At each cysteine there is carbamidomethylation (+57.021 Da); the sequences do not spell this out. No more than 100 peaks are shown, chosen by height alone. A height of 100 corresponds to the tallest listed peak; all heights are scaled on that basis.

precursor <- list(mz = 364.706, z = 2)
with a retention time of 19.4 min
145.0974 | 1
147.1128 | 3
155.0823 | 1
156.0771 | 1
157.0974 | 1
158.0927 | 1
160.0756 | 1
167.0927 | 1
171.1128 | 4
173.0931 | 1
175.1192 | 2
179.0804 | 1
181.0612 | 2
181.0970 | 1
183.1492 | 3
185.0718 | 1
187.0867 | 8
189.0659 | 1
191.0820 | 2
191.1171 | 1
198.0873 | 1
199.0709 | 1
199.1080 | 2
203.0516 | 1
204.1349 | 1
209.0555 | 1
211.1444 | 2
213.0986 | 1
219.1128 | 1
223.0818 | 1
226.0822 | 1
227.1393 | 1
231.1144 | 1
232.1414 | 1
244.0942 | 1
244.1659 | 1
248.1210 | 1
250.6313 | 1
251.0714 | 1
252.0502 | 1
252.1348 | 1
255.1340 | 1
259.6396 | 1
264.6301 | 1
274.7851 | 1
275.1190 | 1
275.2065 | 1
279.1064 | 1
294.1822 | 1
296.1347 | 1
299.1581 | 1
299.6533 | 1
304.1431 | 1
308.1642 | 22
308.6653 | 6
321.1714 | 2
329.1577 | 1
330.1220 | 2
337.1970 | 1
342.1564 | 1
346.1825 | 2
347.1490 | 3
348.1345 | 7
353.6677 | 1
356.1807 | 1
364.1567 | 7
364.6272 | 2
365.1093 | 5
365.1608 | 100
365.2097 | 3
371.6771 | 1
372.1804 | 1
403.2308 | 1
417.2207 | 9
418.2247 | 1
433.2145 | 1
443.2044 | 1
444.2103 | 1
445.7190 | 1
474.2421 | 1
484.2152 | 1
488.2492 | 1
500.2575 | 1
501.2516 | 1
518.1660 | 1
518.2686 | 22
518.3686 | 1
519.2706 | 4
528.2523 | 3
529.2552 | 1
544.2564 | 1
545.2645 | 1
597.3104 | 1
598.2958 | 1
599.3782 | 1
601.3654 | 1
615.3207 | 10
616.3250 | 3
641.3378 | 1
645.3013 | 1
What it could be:
- LPTANGR, 99%
Elemental formula: C30H53N11O10 | Intensity explained: 36% | Bonds covered: 6 of 6 | Protein: Hemopexin (Hpx, Q91X72) | Protein's organism: Mus musculus | Measured neutral mass: 727.397 Da
Identified fragments: 518.27 y5, 308.16 y6^2+, 615.32 y6, 417.22 y4, 308.67 y6^2+ isotope, 519.27 y5 isotope, 171.11 internal PT-28, 183.15 a2, 616.33 y6 isotope, 346.18 y3, 175.12 y1, 211.14 b2, 199.11 internal PT, 418.22 y4 isotope, 294.18 b3-18, 500.26 y5-18, 597.31 y6-18, 232.14 y2, 181.10 internal PT-18, 299.16 y6-18^2+, 250.63 y5-18^2+, 598.30 y6-17, 155.08 internal TA-18, 173.09 internal TA, 329.16 y3-17, 158.09 y1-17, 259.64 y5^2+, 145.10 internal TA-28, 299.65 y6-17^2+

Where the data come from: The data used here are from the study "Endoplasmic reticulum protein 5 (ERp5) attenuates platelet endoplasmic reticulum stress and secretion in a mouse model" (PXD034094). Sample from Mus musculus. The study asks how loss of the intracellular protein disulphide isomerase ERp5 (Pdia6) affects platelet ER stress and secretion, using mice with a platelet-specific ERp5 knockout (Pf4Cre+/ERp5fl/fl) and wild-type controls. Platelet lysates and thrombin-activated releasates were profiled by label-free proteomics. Recorded for this sample: genotype: wild type; material: platelet releasate; treatment: thrombin 0.5 U/ml; time: 5 min; sex: male. Digestion was done with trypsin. The instrument was Q Exactive HF, and the fragmentation method was HCD.